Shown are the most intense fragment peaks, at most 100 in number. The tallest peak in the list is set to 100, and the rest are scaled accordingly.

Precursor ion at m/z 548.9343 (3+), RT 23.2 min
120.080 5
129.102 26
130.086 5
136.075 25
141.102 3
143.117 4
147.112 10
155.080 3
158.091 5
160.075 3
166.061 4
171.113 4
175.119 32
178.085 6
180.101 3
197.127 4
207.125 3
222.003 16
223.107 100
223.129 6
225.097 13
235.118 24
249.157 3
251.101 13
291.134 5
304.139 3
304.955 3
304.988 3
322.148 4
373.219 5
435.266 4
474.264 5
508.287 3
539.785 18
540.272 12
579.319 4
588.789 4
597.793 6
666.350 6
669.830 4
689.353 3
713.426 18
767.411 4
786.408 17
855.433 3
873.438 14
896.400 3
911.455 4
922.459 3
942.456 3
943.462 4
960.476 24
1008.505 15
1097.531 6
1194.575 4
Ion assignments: y1 +R at 175.119, y3 +PT at 373.219, y4 +T at 474.264, y6 +SQ at 689.353, y7 +P at 786.408, y8 +S at 873.438, y9 +S at 960.476, y10 +H at 1097.531, y11 +P at 1194.575, y11++ at 597.793, b2 +SY at 251.101, y1-NH3 at 158.091, y8-H2O at 855.433, y9-H2O at 942.456, y11-H2O++ at 588.789, a2 at 223.107, int(PH-CO) at 207.125, int(HS) at 225.097, int(PH) at 235.118, int(SPH-H2O) at 304.139, int(SPH) at 322.148, immonium Y at 136.075, y9-H2O 13C at 943.462
What it could be:
- SYISPHSSPSQTPTR (confidence 99%)
Mods: none
Calculated mass: 1643.7903 Da
Error: -5.6 ppm
Intensity explained: 60%
Bond coverage: 10 of 14
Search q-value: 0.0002
Source protein: Autophagy related 2B (Atg2b, A0A1Y7VNP1)
Species: Mus musculus
Neutral mass: 1643.781 Da
Residues whose order the peaks leave open: S1-Y2, I3-S4, S10-Q11, P13-T14

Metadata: In terms of species, the sample is from Mus musculus. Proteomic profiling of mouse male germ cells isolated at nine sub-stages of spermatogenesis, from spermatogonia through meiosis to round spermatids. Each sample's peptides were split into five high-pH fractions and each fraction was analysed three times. Sample conditions: material: male germ cells; fraction: fraction 3. Proteins were subjected to digestion with trypsin. For these measurements the instrument was Q Exactive HF and fragmentation was done by HCD.